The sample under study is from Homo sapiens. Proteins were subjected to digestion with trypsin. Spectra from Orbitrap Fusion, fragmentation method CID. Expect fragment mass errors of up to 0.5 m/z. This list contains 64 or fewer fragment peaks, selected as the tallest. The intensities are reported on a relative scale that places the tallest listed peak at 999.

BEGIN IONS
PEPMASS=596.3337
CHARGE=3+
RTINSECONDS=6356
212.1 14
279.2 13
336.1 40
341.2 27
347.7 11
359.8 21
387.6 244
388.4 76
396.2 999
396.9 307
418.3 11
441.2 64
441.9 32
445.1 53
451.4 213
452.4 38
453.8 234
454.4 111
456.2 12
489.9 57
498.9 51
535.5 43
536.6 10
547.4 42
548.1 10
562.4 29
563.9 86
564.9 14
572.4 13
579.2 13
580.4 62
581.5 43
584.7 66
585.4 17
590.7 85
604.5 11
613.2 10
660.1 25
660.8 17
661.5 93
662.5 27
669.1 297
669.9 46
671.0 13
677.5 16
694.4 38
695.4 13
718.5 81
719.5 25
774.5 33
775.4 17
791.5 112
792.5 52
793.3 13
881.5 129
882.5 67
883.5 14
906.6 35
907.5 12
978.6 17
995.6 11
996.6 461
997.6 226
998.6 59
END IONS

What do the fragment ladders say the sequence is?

The uncharged mass of the precursor at m/z 596.3337 (3+) is 1785.979 Da.

With water plus a proton (19.018) as the starting point, the y ladder from the C-terminus reads:
y1 451.4: +432.4 = K(+304.21)
y2 580.4: +129.0 = E
y3 694.4: +114.0 = N
y4 791.5: +97.1 = P
y5 906.6: +115.1 = D
Gap between the last y ion and the whole peptide (MH+): 880.4 = a stretch that the mass alone does not identify

b series (read from the N-terminus; start 1.007, a proton):
b(n) 661.5: +660.5 = a stretch that the mass alone does not identify
b(n) 718.5: +57.0 = G
b(n) 881.5: +163.0 = Y
b(n) 996.6: +115.1 = D

Sequence with mass gaps: [gap 660.5]GYDPNEK[TMTpro].

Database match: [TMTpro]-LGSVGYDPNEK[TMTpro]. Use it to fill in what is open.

The gap of 660.5 is [TMTpro]-LGSV, calculated 660.413.
Peptide mass: 1785.976 Da (calculated).

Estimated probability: 99%
Annotation: y1 451.4; y2 580.4; y3 694.4; y4 791.5; y4++ 396.2; y5 906.6; y5++ 453.8; y6++ 535.5; y7++ 563.9; b4 661.5; b5 718.5; b5++ 359.8; b6 881.5; b6++ 441.2; b7 996.6; b7++ 498.9; b8++ 547.4; b10++ 669.1; y4-NH3 774.5; b7-H2O++ 489.9; parent-H2O+++ 590.7; y1 isotope 452.4; b4 isotope 662.5; y3 isotope 695.4; b5 isotope 719.5; y4-NH3 isotope 775.4; y4 isotope 792.5; b6 isotope 882.5; y5 isotope 907.5; b7 isotope 997.6